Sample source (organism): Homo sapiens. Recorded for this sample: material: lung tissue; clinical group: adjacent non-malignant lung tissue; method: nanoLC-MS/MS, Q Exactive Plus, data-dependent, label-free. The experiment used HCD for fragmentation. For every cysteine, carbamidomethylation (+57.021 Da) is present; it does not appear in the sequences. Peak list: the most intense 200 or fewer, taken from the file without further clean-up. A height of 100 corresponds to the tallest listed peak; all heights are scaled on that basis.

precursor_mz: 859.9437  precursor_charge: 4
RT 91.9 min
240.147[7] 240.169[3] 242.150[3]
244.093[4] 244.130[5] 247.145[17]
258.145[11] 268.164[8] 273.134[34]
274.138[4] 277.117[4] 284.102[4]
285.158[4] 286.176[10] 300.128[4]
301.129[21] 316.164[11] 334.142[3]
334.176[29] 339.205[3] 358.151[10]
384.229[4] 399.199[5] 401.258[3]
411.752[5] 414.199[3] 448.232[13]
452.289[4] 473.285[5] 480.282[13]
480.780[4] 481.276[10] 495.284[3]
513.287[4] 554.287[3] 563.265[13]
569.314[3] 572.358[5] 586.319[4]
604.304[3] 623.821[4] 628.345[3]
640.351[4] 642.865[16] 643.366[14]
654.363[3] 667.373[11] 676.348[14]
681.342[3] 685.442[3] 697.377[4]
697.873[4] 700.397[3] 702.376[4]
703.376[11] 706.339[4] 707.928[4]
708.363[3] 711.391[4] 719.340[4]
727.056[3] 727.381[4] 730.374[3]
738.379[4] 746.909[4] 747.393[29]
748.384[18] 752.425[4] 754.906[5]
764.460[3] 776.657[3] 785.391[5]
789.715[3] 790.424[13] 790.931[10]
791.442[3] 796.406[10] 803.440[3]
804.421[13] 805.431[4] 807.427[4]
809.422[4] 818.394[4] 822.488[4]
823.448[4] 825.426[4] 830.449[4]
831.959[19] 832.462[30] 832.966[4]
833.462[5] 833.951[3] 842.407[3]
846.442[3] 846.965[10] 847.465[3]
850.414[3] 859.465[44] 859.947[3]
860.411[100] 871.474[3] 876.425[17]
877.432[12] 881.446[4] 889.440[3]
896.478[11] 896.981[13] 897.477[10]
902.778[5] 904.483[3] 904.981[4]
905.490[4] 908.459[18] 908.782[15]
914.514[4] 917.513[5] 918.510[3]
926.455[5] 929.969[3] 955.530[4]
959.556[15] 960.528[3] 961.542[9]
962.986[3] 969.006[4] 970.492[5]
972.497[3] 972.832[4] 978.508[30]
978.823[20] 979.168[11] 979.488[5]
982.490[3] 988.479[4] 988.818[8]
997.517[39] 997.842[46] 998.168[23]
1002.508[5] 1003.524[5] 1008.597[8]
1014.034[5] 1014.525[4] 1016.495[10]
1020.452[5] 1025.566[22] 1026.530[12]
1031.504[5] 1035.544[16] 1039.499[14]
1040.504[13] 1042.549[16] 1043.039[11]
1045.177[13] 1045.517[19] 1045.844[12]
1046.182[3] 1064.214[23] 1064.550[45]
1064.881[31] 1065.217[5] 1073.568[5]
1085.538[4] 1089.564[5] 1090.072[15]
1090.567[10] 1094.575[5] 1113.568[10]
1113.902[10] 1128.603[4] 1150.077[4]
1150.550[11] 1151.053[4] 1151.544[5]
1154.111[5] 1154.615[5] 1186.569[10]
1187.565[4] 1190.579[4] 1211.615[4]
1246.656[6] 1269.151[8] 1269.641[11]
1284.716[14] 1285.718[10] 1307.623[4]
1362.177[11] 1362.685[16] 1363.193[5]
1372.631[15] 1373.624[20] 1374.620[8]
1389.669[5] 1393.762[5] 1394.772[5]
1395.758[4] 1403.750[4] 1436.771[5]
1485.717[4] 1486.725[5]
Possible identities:
1) VFSLGPIWDDKELEDLASHPLDHHLVQLGR	very strong, 99%
Backbone bonds with an ion: 23 of 29
From protein: Collagen alpha-6(VI) chain (COL6A6, A6NMZ7)
Organism: Homo sapiens
Explained peaks: y4 (473.285), y5 +V (572.358), y6 +L (685.442), y7 +H (822.488), y7++ (411.752), y8 +H (959.556), y8++ (480.282), y11 +PLD (1284.716), y11++ (642.865), y12++ +H (711.391), y13++ +S (754.906), y14++ +A (790.424), y15++ +L (846.965), y16++ +D (904.483), y17++ +E (969.006), y18++ +L (1025.566), y19++ +E (1090.072), y19+++ (727.056), y20++ +K (1154.111), y21++ +D (1211.615), y22++ +D (1269.151), y22+++ (846.442), y23++ +W (1362.177), y23+++ (908.459), y25+++ +PI (978.508), y26+++ +G (997.517), y27++++ +L (776.657), y28+++ +S (1064.214), b2 +VF (247.145), b3 +S (334.176), b26+++ (988.818), b27+++ +Q (1031.504), y12-H2O (1403.750), y12-H2O++ (702.376), y26-H2O++ (1486.725), b3-H2O (316.164), prec++++ (859.947), int. SLG (258.145), int. LGP (268.164), y8++ isotope (480.780), y11++ isotope (643.366), y14++ isotope (790.931), y15++ isotope (847.465), y16++ isotope (904.981), y16++ 2nd isotope (905.490), y28+++ isotope (1064.550), y28+++ 2nd isotope (1064.881), y28+++ 3rd isotope (1065.217), y19++ isotope (1090.567), y20++ isotope (1154.615), y11 isotope (1285.718), y23++ isotope (1362.685), y23++ 2nd isotope (1363.193)